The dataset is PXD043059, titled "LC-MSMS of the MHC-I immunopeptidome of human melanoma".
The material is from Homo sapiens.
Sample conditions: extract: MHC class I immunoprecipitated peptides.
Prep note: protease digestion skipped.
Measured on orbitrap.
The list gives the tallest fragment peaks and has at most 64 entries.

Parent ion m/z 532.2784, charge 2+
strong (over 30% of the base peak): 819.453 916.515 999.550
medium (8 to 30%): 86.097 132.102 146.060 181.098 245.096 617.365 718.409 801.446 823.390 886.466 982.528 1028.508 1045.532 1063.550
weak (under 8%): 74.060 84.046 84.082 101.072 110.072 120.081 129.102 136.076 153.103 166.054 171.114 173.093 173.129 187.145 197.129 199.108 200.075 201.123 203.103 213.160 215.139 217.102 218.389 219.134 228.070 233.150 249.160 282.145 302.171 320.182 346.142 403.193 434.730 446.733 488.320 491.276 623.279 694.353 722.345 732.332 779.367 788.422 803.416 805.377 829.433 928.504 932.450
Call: M(ox)PTTERVTL
Conf.: high
Chemical formula: C44H78N12O16S; Monoisotopic mass: 1062.5379 Da; Mass error: +4.0 ppm; Matched intensity: 48%; Bonds covered: 8 of 8; From protein: Caspase-1 (CASP1, P29466)
Assigned peaks: 74.060 = Imm-T, 84.046 = Imm-E-H2O, 86.097 = Imm-L/I, 132.102 = y1, 181.098 = b2-CH4SO, 215.139 = y2-H2O, 217.102 = a2, 233.150 = y2, 245.096 = b2, 282.145 = b3-CH4SO, 346.142 = b3, 488.320 = y4, 617.365 = y5, 718.409 = y6, 732.332 = b6, 801.446 = y7-H2O, 819.453 = y7, 916.515 = y8, 932.450 = b8, 1063.550 = prec